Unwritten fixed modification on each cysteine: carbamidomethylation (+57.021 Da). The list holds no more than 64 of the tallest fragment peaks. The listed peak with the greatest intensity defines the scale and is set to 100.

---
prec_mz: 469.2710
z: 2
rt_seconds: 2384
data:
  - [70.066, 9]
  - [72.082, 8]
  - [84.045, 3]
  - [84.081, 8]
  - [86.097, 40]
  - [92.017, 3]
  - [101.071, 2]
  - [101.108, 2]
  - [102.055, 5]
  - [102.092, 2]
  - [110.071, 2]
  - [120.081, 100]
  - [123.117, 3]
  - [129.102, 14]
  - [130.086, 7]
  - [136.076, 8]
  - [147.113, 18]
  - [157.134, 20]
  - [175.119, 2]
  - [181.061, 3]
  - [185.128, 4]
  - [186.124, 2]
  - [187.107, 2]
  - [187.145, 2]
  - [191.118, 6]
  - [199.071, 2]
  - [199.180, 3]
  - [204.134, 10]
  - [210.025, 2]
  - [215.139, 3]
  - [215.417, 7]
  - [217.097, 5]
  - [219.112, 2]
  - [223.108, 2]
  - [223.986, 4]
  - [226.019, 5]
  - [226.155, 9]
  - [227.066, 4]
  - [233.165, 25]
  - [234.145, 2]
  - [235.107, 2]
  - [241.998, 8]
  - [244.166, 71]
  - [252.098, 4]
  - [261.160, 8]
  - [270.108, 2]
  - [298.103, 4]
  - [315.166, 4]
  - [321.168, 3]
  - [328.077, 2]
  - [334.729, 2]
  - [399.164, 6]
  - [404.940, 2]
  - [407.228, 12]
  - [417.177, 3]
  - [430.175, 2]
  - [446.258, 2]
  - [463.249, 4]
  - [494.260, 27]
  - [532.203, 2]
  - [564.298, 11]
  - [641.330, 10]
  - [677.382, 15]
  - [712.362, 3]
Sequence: FLITTQSK 95%
Formula: C43H72N10O13
Calculated monoisotopic mass: 936.5280 Da
Share of listed intensity explained: 47%
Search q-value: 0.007
Source protein: Sporulation-specific protein 22 (SPO22, P40511)
Residues: 407-414
Species: Saccharomyces cerevisiae
Neutral mass: 936.527 Da
Peak annotations: {"84.045": "immonium Q-NH3", "84.081": "immonium K-NH3", "86.097": "immonium L/I", "101.071": "immonium Q", "101.108": "immonium K", "120.081": "immonium F", "129.102": "y1-H2O+", "130.086": "y1-NH3+", "147.113": "y1+", "187.145": "IT-CO internal", "215.139": "IT internal", "233.165": "a2+", "234.145": "y2+", "261.160": "b2+", "463.249": "y4+", "564.298": "y5+", "677.382": "y6+"}

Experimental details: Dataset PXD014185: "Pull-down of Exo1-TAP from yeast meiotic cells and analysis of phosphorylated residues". Species: Saccharomyces cerevisiae. Experimental condition: strain: VBD2070; material: meiotic cells; genotype: ndt80 deletion, Exo1-TAP, inducible CDC5; treatment: CDC5 induction; time: 8 h 15 min in meiosis (1 h 15 min after CDC5 induction); medium: sporulation medium; extract: Exo1-TAP pull-down, excised gel band. Proteolysis was carried out with trypsin. How were the spectra acquired? On Q Exactive HF-X, using HCD.